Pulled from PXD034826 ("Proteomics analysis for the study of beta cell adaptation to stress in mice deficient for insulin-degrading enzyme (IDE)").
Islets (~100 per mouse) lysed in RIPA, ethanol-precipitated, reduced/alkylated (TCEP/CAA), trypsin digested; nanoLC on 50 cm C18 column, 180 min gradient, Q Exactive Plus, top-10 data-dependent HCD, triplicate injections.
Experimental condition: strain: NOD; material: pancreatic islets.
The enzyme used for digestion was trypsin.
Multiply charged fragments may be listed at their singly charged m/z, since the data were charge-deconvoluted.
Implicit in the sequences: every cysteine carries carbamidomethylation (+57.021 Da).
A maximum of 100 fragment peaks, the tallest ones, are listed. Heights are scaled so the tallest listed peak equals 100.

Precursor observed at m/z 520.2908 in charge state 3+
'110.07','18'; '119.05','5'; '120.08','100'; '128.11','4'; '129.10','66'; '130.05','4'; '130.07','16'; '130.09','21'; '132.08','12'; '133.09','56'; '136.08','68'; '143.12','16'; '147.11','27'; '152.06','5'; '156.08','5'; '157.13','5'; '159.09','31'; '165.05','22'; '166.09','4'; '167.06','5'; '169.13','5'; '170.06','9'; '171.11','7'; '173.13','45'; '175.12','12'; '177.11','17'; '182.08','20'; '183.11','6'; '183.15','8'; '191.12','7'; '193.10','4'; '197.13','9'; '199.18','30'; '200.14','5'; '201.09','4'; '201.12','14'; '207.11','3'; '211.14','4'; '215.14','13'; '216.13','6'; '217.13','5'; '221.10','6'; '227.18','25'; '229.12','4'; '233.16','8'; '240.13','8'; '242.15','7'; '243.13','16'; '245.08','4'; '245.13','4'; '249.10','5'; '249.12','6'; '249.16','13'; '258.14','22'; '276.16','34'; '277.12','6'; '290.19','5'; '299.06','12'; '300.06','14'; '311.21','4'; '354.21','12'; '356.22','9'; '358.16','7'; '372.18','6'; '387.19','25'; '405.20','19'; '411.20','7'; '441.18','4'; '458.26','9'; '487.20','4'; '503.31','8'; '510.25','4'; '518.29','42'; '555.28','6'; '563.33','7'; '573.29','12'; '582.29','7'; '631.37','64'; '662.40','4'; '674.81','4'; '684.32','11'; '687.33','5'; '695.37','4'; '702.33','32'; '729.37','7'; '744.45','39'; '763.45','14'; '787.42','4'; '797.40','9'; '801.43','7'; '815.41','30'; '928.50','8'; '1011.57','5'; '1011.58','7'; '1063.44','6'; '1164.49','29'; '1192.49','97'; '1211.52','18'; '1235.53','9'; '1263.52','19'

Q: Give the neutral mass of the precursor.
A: The value is 1557.851 Da, the product of (m/z − 1.00728) and 3.

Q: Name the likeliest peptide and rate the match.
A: SKLEDEILLLEEK
ID confidence: firm, 99%

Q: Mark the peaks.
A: 147.11 [y1] | 276.16 [y2] | 405.20 [y3] | 518.29 [y4] | 631.37 [y5] | 744.45 [y6] | 216.13 [b2] | 458.26 [b4] | 573.29 [b5] | 702.33 [b6] | 815.41 [b7] | 928.50 [b8] | 129.10 [y1-18] | 130.09 [y1-17] | 258.14 [y2-18] | 387.19 [y3-18] | 311.21 [b3-18] | 555.28 [b5-18] | 684.32 [b6-18] | 797.40 [b7-18] | 787.42 [a7] | 356.22 [int(EIL)] | 358.16 [int(LED)] | 372.18 [int(LEE)] | 487.20 [int(LEDE)]

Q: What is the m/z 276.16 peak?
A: The peak at m/z 276.16 is the ion y2, which here means the last 2 residues (EK), charge 1+.